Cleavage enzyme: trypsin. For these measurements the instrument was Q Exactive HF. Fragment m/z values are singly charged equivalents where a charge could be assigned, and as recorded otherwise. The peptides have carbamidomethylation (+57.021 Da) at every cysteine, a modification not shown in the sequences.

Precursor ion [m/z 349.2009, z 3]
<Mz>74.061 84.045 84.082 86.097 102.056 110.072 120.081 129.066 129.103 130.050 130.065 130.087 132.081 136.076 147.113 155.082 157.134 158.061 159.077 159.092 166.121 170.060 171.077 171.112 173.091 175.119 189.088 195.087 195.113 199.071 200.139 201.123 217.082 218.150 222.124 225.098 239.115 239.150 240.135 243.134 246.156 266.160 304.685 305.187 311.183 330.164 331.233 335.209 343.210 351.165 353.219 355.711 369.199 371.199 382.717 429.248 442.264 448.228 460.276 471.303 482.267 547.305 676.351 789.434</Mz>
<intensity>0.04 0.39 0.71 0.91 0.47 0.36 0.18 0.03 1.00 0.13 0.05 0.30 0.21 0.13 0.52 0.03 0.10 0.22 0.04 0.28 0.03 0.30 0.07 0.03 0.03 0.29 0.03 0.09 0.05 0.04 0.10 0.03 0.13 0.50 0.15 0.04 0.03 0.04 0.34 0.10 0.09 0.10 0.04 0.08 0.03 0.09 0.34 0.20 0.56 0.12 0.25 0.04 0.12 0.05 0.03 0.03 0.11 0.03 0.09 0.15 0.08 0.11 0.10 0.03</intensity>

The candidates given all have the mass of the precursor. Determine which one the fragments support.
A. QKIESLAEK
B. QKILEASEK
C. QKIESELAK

C (QKIESELAK).

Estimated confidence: 99%
Peak identities: 147.113 = y1 +K; 74.061 = y1^2; 218.150 = y2 +A; 331.233 = y3 +L; 166.121 = y3^2; 460.276 = y4 +E; 547.305 = y5 +S; 676.351 = y6 +E; 789.434 = y7 +I; 129.103 = y1-H2O; 130.087 = y1-NH3; 200.139 = y2-H2O; 201.123 = y2-NH3; 442.264 = y4-H2O; 330.164 = y6-NH3^2; 239.150 = b2-H2O; 240.135 = b2-NH3; 353.219 = b3-NH3; 482.267 = b4-NH3; 84.045 = imm(E-H2O); 84.082 = imm(K-NH3); 86.097 = imm(L/I); 102.056 = imm(E)